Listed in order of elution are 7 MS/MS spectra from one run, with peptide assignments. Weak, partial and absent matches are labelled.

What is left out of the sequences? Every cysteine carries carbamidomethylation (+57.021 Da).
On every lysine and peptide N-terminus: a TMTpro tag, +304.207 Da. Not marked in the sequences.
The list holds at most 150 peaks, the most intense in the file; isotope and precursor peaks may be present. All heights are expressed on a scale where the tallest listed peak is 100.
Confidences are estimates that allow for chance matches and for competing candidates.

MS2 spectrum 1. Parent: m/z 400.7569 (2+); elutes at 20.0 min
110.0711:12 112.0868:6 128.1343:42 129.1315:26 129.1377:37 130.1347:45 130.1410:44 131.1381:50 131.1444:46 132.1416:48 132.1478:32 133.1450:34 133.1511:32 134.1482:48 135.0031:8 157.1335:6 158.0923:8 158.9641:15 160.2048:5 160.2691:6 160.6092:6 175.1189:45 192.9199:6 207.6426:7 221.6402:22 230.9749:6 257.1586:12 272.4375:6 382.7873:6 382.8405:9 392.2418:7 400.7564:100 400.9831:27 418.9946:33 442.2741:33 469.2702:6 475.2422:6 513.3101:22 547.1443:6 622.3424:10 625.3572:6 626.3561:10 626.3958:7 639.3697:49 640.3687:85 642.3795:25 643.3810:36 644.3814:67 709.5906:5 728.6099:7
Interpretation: not identified
Neutral mass: 799.499 Da

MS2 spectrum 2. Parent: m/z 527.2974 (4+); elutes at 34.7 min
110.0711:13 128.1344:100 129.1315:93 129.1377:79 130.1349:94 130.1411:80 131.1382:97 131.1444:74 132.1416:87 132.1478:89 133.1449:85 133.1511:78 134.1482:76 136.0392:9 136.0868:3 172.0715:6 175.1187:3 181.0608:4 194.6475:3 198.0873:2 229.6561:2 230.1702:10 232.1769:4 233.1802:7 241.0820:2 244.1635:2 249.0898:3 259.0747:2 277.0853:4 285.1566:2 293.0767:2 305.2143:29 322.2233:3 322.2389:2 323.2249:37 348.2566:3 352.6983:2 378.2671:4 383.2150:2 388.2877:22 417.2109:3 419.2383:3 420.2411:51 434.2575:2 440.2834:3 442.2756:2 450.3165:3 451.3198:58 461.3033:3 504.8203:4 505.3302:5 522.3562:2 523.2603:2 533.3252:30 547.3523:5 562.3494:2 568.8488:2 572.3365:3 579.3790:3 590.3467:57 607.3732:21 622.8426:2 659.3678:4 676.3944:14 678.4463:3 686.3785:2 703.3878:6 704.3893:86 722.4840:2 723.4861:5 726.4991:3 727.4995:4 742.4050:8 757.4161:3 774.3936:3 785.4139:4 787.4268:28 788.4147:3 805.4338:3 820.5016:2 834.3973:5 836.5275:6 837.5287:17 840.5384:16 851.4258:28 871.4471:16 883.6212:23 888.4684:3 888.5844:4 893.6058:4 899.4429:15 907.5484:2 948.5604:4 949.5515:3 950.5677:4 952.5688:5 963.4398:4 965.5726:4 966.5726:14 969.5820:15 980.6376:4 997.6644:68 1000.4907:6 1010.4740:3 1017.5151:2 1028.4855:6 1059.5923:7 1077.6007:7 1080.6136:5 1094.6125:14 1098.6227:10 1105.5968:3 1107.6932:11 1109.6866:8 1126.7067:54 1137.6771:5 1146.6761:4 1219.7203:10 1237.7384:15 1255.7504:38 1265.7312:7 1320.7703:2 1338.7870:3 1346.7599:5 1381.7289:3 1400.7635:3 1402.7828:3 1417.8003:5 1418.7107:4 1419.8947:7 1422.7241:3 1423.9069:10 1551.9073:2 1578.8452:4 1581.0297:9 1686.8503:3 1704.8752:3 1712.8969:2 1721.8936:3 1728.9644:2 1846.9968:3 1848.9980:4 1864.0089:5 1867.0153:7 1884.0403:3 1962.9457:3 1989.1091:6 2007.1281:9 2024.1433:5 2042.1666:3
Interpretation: DLGNM[Oxidation]EENKK
Confidence: 0.99
Mods: oxidation on M5 | Precursor mass error: -0.2 ppm | Intensity explained: 74% | Protein match: CD166 antigen (Alcam, O35112) | Neutral mass: 2105.160 Da
Peaks accounted for: 128.1344 tag reporter, 129.1315 tag reporter, 129.1377 tag reporter, 130.1349 tag reporter, 130.1411 tag reporter, 131.1382 tag reporter, 131.1444 tag reporter, 132.1416 tag reporter, 132.1478 tag reporter, 133.1449 tag reporter, 133.1511 tag reporter, 134.1482 tag reporter, 172.0715 int GN, 249.0898 int M[Oxidation]E-CO, 259.0747 int M[Oxidation]E-H2O, 277.0853 int M[Oxidation]E, 285.1566 int LGN, 305.2143 whole tag, 420.2411 b1, 451.3198 y1, 505.3302 a2, 533.3252 b2, 547.3523 int NK, 562.3494 a3, 572.3365 b3-H2O, 590.3467 b3, 676.3944 a4, 686.3785 b4-H2O, 704.3893 b4, 787.4268 y8^2+, 805.4338 int EENK, 834.3973 b5-NH3, 851.4258 b5, 883.6212 y2, 963.4398 b6-NH3, 980.6376 y3-NH3, 997.6644 y3, 1109.6866 y4-NH3, 1126.7067 y4, 1237.7384 y5-H2O, 1255.7504 y5, 1338.7870 y6-CH4SO, 1402.7828 y6

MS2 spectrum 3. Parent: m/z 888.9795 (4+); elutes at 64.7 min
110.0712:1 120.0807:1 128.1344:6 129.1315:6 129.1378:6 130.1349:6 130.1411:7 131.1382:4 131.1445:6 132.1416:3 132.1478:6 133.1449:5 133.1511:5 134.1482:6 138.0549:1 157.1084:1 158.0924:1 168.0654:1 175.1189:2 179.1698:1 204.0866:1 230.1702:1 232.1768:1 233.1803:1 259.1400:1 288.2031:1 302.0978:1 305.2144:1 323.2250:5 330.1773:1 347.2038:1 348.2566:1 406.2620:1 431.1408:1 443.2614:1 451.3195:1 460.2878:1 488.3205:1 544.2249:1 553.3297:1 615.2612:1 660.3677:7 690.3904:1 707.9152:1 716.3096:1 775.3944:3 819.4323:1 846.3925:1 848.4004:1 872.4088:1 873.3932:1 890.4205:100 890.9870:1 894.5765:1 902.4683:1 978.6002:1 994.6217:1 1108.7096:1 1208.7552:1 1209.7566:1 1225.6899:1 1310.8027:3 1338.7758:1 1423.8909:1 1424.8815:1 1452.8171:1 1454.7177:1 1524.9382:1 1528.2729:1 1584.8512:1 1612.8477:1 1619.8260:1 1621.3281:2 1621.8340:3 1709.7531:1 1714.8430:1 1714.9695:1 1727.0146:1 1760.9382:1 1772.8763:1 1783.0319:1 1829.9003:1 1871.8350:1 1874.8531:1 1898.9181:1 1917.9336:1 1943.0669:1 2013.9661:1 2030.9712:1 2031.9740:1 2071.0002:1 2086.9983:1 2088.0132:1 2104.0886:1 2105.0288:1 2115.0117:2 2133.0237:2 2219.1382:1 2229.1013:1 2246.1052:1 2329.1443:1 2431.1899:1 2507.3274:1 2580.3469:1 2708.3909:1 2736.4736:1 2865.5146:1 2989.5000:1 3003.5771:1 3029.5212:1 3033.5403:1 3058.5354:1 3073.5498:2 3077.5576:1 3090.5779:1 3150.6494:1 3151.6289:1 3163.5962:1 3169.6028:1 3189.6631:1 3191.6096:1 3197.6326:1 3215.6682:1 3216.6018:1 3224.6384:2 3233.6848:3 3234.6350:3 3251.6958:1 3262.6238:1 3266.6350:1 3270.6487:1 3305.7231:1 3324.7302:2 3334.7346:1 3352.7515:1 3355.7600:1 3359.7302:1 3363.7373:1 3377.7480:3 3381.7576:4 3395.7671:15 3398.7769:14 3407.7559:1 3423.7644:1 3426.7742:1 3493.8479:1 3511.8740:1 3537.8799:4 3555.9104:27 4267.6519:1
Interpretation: no peptide assigned
Neutral mass: 3551.889 Da

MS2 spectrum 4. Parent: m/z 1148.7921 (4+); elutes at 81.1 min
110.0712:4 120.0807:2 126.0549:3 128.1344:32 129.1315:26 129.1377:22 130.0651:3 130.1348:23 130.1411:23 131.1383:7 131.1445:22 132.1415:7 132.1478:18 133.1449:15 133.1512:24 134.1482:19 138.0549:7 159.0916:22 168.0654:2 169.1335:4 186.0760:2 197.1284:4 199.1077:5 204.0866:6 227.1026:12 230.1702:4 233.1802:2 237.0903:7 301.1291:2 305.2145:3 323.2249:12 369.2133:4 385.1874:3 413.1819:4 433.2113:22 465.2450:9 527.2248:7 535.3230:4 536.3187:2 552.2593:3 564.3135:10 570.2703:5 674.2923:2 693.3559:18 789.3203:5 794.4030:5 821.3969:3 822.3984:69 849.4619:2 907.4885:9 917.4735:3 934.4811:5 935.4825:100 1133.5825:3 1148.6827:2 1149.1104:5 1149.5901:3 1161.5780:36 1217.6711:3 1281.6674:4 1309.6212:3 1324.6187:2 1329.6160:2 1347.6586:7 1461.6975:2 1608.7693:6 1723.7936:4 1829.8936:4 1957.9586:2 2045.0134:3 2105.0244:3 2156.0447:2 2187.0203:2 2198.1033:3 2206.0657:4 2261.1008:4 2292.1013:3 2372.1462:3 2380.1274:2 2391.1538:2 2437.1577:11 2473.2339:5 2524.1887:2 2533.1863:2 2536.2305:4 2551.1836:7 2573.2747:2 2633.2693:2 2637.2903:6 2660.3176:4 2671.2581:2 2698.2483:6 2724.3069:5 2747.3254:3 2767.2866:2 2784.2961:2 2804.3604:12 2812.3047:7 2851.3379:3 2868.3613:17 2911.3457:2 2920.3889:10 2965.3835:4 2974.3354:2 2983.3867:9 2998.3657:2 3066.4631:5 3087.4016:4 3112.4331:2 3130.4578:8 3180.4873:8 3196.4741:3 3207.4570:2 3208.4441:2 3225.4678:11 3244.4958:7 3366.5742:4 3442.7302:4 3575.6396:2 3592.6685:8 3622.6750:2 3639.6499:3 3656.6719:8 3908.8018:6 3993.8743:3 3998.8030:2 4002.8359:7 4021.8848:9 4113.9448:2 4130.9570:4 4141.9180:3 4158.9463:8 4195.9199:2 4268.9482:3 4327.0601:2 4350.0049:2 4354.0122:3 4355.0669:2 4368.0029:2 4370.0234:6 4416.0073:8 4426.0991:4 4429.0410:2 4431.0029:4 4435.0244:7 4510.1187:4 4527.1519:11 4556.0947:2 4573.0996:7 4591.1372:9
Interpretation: no peptide assigned
Neutral mass: 4591.139 Da

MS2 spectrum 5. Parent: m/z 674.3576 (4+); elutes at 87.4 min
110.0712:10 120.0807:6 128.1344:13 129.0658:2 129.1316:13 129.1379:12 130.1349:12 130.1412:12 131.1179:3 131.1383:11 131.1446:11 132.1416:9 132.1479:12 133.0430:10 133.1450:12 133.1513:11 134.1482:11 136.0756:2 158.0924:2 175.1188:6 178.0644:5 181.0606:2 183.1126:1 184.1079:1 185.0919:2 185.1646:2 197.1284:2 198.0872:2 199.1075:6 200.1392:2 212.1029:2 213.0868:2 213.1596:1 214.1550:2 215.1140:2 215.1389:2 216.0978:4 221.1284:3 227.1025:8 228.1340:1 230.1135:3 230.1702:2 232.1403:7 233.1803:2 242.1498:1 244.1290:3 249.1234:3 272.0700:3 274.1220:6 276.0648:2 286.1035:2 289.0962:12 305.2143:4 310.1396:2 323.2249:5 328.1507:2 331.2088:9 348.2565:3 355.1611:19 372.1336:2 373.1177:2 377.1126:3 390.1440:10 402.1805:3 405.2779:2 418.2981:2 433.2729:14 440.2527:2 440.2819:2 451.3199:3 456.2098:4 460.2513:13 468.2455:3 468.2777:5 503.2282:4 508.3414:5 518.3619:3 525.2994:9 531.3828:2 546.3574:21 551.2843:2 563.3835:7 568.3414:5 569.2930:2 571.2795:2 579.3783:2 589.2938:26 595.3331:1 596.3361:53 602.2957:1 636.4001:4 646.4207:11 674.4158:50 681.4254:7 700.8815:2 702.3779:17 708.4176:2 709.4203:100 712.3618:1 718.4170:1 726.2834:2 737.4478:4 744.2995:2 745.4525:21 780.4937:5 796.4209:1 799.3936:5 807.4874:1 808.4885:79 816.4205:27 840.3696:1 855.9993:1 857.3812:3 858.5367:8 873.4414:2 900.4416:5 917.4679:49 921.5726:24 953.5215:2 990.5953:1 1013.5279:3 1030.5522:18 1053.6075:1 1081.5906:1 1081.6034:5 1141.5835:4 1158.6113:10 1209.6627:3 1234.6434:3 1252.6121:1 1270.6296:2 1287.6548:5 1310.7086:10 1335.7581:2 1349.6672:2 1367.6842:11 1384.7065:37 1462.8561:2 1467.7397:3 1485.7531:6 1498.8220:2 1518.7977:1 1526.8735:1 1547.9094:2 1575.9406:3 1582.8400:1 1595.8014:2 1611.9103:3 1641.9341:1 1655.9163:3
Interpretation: YGALVICQTPEQITNLEEVGR
Confidence: 0.99
Mods: only the fixed ones | Precursor mass error: -0.2 ppm | Intensity explained: 75% | Protein match: Elongation factor Ts, mitochondrial (Tsfm, Q9QYU2) | Neutral mass: 2693.401 Da
Peaks accounted for: 128.1344 tag reporter, 129.0658 int GA, 129.1316 tag reporter, 129.1379 tag reporter, 130.1349 tag reporter, 130.1412 tag reporter, 131.1383 tag reporter, 131.1446 tag reporter, 132.1416 tag reporter, 132.1479 tag reporter, 133.0430 immonium C(cam), 133.1450 tag reporter, 133.1513 tag reporter, 134.1482 tag reporter, 136.0756 immonium Y, 158.0924 y1-NH3, 175.1188 y1, 185.1646 int LV-CO, 197.1284 int IT-H2O, 198.0872 int TN-H2O, 199.1075 int TP, 200.1392 int NL-CO, 212.1029 int QT-H2O, 213.1596 int LV, 214.1550 int QI-CO, 215.1140 y2-NH3, 215.1389 int IT, 216.0978 int TN, 227.1025 int PE, 228.1340 int NL, 230.1135 int QT, 232.1403 y2, 242.1498 int QI, 274.1220 int IC, 289.0962 int CQ, 305.2143 whole tag, 310.1396 int TPE-H2O, 328.1507 int TPE, 331.2088 y3, 355.1611 int PEQ, 372.1336 int CQT-H2O, 390.1440 int CQT, 402.1805 int ICQ, 440.2819 a1, 456.2098 int QTPE, 460.2513 y4, 468.2455 int PEQI, 468.2777 b1, 503.2282 int ICQT, 525.2994 b2, 568.3414 a3, 569.2930 int PEQIT, 571.2795 y5-H2O, 589.2938 y5, 596.3361 b3, 681.4254 a4, 702.3779 y6, 709.4203 b4, 780.4937 a5, 799.3936 y7-NH3, 808.4885 b5, 816.4205 y7, 900.4416 y8-NH3, 917.4679 y8, 921.5726 b6, 1013.5279 y9-NH3, 1030.5522 y9, 1053.6075 a7, 1081.6034 b7, 1141.5835 y10-NH3, 1158.6113 y10, 1209.6627 b8, 1270.6296 y11-NH3, 1287.6548 y11, 1310.7086 b9, 1367.6842 y12-NH3, 1384.7065 y12, 1467.7397 y13-H2O, 1485.7531 y13, 1518.7977 b11-H2O, 1595.8014 y14-H2O

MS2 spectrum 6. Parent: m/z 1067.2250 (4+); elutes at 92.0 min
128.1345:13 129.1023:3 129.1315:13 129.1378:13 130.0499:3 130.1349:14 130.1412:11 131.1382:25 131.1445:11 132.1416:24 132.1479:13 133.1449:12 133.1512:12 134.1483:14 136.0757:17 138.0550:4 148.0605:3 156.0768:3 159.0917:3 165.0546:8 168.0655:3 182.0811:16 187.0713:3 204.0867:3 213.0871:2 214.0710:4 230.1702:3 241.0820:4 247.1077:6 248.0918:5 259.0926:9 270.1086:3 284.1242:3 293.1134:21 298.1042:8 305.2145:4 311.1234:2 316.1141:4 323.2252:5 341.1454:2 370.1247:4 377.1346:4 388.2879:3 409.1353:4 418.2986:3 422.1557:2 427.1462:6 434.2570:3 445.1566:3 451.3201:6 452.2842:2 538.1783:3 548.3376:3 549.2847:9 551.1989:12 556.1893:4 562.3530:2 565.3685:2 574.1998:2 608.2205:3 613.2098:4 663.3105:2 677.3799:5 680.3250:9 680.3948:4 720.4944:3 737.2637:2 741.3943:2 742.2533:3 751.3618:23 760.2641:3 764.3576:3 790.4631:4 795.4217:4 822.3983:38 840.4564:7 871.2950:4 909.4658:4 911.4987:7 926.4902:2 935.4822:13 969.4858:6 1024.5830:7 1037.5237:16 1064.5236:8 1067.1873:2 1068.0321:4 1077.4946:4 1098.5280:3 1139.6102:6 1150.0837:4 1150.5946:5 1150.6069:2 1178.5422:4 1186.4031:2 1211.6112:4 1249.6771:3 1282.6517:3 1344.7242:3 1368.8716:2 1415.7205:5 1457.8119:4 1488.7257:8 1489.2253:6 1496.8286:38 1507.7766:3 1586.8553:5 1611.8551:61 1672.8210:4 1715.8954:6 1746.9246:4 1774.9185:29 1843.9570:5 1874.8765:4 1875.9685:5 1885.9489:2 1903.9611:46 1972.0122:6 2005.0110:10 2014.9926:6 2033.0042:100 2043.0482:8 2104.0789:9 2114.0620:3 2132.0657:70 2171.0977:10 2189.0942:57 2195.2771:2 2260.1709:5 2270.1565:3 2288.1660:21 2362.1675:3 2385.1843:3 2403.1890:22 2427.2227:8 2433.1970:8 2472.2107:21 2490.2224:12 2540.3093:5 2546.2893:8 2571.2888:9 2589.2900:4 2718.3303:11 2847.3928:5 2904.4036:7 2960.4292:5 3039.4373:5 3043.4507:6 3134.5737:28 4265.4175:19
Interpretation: no reliable match
Neutral mass: 4264.871 Da

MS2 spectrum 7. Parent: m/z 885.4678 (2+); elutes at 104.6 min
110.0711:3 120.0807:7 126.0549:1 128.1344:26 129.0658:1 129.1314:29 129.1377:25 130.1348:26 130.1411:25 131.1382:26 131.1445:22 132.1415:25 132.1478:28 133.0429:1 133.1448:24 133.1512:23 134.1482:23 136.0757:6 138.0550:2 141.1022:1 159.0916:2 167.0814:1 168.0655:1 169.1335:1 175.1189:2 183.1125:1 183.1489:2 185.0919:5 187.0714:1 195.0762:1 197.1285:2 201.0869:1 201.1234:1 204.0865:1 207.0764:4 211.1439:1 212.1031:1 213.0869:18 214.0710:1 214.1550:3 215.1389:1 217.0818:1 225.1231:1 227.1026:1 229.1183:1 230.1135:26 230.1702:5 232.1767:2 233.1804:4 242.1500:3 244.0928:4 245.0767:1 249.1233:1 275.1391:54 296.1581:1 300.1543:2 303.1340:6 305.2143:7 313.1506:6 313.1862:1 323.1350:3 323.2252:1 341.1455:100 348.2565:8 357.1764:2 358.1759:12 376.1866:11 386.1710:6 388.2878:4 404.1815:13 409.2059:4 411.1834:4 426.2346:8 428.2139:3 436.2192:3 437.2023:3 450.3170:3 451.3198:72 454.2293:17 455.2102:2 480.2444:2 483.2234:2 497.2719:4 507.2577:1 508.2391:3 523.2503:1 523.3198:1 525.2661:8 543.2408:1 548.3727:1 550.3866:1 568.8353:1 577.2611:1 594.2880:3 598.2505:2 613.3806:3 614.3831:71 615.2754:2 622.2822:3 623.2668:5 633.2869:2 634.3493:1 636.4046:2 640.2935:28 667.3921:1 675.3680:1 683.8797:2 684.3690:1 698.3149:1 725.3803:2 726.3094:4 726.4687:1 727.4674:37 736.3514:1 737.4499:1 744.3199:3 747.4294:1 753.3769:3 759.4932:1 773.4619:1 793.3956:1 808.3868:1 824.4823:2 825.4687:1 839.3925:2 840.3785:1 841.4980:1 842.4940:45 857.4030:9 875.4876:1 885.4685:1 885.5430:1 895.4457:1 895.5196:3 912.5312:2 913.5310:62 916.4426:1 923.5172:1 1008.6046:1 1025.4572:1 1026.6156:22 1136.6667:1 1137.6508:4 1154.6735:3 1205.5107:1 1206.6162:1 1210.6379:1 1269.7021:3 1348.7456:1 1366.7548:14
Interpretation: no confident match
Neutral mass: 1768.921 Da

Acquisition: In terms of species, the sample is from Rattus norvegicus. Experimental condition: material: hippocampus; time: aged (70 weeks old at start); tmt mix: ethanol gavage and water gavage rats; fraction: 1. enzyme=trypsin. Acquisition instrument: Q Exactive HF.